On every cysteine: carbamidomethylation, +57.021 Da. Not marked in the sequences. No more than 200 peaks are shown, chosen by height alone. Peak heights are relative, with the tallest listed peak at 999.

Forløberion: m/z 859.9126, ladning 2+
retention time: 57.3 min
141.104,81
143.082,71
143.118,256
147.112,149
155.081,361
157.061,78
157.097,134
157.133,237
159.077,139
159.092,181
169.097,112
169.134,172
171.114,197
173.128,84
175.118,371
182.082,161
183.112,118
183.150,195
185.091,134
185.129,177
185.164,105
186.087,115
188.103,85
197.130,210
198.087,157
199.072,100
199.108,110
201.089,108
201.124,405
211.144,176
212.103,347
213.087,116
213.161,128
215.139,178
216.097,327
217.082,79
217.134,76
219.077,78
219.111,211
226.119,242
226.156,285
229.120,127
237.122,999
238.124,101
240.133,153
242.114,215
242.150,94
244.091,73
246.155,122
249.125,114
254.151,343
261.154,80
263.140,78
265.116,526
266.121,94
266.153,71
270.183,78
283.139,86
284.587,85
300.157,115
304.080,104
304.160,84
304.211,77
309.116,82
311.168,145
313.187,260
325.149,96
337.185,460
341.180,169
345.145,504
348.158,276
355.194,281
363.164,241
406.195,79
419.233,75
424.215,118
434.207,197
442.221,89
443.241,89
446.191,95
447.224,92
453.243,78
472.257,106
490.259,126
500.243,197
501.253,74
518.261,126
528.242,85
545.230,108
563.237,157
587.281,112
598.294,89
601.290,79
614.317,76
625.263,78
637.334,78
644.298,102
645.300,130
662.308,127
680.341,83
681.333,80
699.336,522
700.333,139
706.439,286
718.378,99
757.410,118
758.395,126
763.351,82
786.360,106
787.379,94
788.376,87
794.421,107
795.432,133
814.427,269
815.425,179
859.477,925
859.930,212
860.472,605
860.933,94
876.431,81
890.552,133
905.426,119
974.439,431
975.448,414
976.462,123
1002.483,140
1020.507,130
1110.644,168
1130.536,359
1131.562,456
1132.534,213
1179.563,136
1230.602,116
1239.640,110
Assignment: NTFAEVTGLSPGVTYY (prob. 99%)
Calculated monoisotopic mass: 1717.8199 Da; Error: -5.4 ppm; Organism: Homo sapiens; Precursor neutral mass: 1717.811 Da; Specificity: one end was not made by the enzyme; Residues whose order the peaks leave open: N1-T2, G8-L9, P11-V13
Assigned peaks: y1 (182.082); a2 (188.103); b2-H2O (198.087); b2-NH3 (199.072); b2 (216.097); y2 (345.145); b3 (363.164); b4 (434.207); y3 (446.191); b5-H2O (545.230); b5 (563.237); b6-H2O (644.298); b6-NH3 (645.300); b6 (662.308); y6-H2O (681.333); y6 (699.336); b7 (763.351); y7 (786.360); b10-H2O (1002.483); b10 (1020.507)

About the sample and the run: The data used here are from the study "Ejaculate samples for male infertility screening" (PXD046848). Species of origin: Homo sapiens. Proteins were subjected to digestion with trypsin. Instrument used: Q Exactive HF.